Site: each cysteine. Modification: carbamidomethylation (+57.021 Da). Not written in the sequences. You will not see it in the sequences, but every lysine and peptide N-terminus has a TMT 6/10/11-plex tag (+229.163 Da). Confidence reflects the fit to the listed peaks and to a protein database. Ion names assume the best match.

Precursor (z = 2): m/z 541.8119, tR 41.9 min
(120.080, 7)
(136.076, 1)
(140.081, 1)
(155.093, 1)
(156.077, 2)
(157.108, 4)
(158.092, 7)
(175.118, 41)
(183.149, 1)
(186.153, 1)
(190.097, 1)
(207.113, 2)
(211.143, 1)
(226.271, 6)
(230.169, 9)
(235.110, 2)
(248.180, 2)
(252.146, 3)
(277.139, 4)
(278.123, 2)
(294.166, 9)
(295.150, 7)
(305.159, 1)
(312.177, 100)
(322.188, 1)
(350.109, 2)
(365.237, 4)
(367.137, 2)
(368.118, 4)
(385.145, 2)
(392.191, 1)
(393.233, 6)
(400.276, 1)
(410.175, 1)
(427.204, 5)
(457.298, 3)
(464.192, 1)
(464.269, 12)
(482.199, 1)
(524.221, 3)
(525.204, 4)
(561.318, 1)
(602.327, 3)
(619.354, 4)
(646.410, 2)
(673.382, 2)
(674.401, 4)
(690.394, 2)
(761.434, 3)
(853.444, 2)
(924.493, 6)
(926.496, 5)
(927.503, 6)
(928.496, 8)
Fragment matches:
mz,ion
175.118,y1 +R
322.188,y2 +F
619.354,y5 +PLS
690.394,y6 +A
393.233,b1 +Y
464.269,b2 +A
561.318,b3 +P
674.401,b4 +L
761.434,b5 +S
157.108,y1-H2O
158.092,y1-NH3
305.159,y2-NH3
392.191,y3-NH3
602.327,y5-NH3
365.237,a1
646.410,a4
120.080,Imm-F
136.076,Imm-Y
230.169,cleaved tag
Putative peptide: YAPLSFR - high, 99%
Modified residues: only the fixed ones; Chemical formula: C49[13C]4H80N11[15N]O12; Precursor error: -2.8 ppm; Matched intensity: 36%; Cleavages seen: 6 of 6; Protein's organism: Homo sapiens; Residues whose order the peaks leave open: none

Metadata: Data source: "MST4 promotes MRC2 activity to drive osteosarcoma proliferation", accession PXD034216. Sampled organism(s): Homo sapiens. Sample conditions: strain: SaOS-2; material: osteosarcoma cells; tmt mix: MST4 overexpression and empty vector control, three replicates each. Proteolysis was carried out with trypsin. Instrument and fragmentation method: Orbitrap Fusion, HCD.